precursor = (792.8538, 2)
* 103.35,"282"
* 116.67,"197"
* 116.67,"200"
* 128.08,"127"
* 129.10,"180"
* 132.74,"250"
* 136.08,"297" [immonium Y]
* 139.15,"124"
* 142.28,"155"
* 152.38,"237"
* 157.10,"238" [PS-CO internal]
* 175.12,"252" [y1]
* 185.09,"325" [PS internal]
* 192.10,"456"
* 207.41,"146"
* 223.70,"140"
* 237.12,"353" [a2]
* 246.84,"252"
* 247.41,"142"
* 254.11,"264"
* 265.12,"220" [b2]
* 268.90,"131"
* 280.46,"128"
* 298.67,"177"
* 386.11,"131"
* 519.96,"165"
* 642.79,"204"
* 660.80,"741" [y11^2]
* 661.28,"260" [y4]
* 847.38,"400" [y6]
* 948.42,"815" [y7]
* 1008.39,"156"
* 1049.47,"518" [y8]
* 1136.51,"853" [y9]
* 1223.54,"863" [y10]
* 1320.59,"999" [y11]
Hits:
#1 YTPSSTTSVC(cam)YYR | near certain
Modified residues: carbamidomethylation on C10
Calculated mass: 1583.6926 Da
Share of listed intensity explained: 63%
Backbone bonds with an ion: 8 of 12
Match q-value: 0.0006
Source protein: Stabilin-2 (STAB2, A0A2B4S9A7)
Species: Stylophora pistillata
Neutral mass: 1583.693 Da

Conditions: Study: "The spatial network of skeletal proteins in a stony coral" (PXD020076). Taxonomy: Stylophora pistillata. Recorded for this sample: material: skeleton (cleaned skeletal powder); treatment: BS3 cross-linking; extract: EDTA-soluble skeletal organic matrix. The digesting enzyme was trypsin. The mass spectrometer used for acquisition was Q Exactive HF.